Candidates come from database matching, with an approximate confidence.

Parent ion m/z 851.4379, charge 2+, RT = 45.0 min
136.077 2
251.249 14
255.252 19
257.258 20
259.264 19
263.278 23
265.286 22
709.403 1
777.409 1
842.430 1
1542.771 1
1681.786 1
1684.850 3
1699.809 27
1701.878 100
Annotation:
- y3, 709.403
- b4, 777.409
- precursor-H2O++, 842.430
- precursor, 1701.878
Best match: [TMTpro]-EQNTTDEEK[TMTpro]
Posterior probability: 0.90
PTMs: a TMTpro tag on the N-terminus and a TMTpro tag on K9; Chemical formula: C58[13C]14H118N14[15N]4O28; Bonds covered: 2 of 8; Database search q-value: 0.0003; Protein match: Protein CLEC16A isoform X1 (Clec16a, A0A9J7GAQ0); Observed mass: 1700.861 Da

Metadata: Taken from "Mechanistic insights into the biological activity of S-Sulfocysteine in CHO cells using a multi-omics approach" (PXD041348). The sample originates from Cricetulus griseus. The sample: run type: fraction series; strain: CHO-K1 GS; material: cells; extract: tryptic peptides, high pH reversed-phase fraction; fraction: fraction 1. Enzyme: trypsin. What were the spectra measured on? timsTOF Pro.